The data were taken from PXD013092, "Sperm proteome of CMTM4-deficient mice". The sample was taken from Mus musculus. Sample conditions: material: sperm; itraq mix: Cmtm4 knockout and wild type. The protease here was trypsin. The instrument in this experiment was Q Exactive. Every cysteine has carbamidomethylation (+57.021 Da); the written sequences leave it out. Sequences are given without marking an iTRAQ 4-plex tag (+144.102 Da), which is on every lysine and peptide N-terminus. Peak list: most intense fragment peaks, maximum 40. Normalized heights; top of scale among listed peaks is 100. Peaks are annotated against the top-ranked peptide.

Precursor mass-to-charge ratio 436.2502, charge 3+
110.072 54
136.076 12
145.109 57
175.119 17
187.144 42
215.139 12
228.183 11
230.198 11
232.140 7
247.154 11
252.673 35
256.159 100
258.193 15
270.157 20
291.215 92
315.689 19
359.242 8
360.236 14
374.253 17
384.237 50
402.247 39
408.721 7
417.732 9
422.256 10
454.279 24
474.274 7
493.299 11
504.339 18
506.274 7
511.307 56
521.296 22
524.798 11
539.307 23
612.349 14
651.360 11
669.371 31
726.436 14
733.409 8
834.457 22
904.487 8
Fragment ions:
291.215	y(1)
145.109	tag ion
110.072	imm H
384.237	b(3)-H2O
402.247	b(3)
669.371	y(5)
454.279	y(2)
539.307	b(4)
521.296	b(4)-H2O
270.157	b(4)^2
374.253	a(3)
258.193	b(1)
612.349	y(4)
136.076	imm Y
651.360	y(5)-H2O
230.198	a(1)
Candidate: LGSHVGTGYK
Estimated confidence: confident, 99%
Molecular formula: C53[13C]6H95N15[15N]2O16 | Calculated mass: 1305.7285 Da | Precursor mass error: +0.2 ppm | Matched intensity: 51% | Backbone bonds with an ion: 7 of 9 | Protein: Stabilizer of axonemal microtubules 4 (Saxo4, Q148A4) | Measured neutral mass: 1305.729 Da | Residues the ladder does not order: G2-S3, T7-G8